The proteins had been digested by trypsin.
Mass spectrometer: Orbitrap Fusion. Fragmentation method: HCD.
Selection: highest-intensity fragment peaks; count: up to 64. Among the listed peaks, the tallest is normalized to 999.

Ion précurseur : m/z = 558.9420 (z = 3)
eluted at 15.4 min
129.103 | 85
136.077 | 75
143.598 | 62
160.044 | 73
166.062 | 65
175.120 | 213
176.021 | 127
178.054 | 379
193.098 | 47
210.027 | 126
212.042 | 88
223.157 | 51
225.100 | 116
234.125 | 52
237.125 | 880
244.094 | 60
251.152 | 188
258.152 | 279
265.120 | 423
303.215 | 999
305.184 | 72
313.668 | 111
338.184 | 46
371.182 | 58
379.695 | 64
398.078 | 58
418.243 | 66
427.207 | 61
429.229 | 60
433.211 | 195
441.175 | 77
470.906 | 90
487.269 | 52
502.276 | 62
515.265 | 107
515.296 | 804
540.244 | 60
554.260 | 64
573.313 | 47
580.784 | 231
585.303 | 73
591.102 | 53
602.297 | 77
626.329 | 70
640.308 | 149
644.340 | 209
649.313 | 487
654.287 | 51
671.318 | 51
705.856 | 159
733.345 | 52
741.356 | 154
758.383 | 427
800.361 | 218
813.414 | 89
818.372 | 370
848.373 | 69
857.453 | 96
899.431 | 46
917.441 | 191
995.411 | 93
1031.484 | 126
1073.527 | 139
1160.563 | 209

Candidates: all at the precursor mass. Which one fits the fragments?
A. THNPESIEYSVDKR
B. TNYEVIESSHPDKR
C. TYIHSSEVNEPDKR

The peptide is TYIHSSEVNEPDKR (C).

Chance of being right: 99%
Fragment ions: 175.12 -> y(1) +R, 303.22 -> y(2) +K, 418.24 -> y(3) +D, 515.30 -> y(4) +P, 258.15 -> y(4)^2, 644.34 -> y(5) +E, 758.38 -> y(6) +N, 379.70 -> y(6)^2, 857.45 -> y(7) +V, 429.23 -> y(7)^2, 1073.53 -> y(9) +SE, 1160.56 -> y(10) +S, 580.78 -> y(10)^2, 649.31 -> y(11)^2 +H, 433.21 -> y(11)^3, 705.86 -> y(12)^2 +I, 470.91 -> y(12)^3, 265.12 -> b(2) +TY, 515.27 -> b(4) +IH, 602.30 -> b(5) +S, 818.37 -> b(7) +SE, 917.44 -> b(8) +V, 1031.48 -> b(9) +N, 143.60 -> y(2)-NH3^2, 626.33 -> y(5)-H2O, 313.67 -> y(5)-H2O^2, 741.36 -> y(6)-NH3, 371.18 -> y(6)-NH3^2, 640.31 -> y(11)-H2O^2, 671.32 -> b(6)-H2O, 800.36 -> b(7)-H2O, 899.43 -> b(8)-H2O, 237.13 -> a(2), 487.27 -> a(4), 223.16 -> internal IH-CO, 225.10 -> internal HS, 244.09 -> internal NE, 251.15 -> internal IH, 338.18 -> internal IHS, 441.18 -> internal HSSE, 136.08 -> Imm-Y